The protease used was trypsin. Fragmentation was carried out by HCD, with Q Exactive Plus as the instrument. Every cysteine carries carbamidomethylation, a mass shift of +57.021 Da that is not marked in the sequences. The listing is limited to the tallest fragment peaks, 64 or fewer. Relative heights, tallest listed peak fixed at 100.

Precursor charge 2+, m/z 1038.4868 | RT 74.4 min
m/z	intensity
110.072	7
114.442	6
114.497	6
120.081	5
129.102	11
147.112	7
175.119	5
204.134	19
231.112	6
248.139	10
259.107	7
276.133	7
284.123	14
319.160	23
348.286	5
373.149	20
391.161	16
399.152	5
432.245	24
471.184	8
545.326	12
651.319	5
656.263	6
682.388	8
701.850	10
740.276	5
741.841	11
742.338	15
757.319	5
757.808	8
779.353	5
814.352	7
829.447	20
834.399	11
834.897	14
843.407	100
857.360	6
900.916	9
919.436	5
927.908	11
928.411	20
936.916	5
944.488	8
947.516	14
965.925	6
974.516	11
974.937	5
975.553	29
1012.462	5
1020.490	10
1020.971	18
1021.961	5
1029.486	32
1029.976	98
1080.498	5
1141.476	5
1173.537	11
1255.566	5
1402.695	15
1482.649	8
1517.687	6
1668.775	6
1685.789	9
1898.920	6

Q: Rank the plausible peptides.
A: QFDPADTKNDDFHLLDGK (prob. 99%)

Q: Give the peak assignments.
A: 147.112 (y1), 204.134 (y2), 319.160 (y3), 432.245 (y4), 545.326 (y5), 682.388 (y6), 829.447 (y7), 944.488 (y8), 1173.537 (y10), 651.319 (y11++), 1402.695 (y12), 701.850 (y12++), 1685.789 (y15), 843.407 (y15++), 900.916 (y16++), 276.133 (b2), 391.161 (b3), 936.916 (b16++), 129.102 (y1-H2O), 1668.775 (y15-NH3), 834.399 (y15-H2O++), 834.897 (y15-NH3++), 259.107 (b2-NH3), 373.149 (b3-H2O), 471.184 (b4-NH3), 656.263 (b6-H2O), 757.319 (b7-H2O), 757.808 (b13-NH3++), 814.352 (b14-NH3++), 927.908 (b16-H2O++), 928.411 (b16-NH3++), 248.139 (a2), 1029.486 (p-H2O++), 1029.976 (p-NH3++), 284.123 (int. DPA), 399.152 (int. DPAD), 110.072 (immonium H), 120.081 (immonium F)

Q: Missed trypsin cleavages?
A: Yes: after K8 (1 in all).

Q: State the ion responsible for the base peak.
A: Assignment for m/z 843.407: y15++, i.e. the last 15 residues (PADTKNDDFHLLDGK), charge 2+.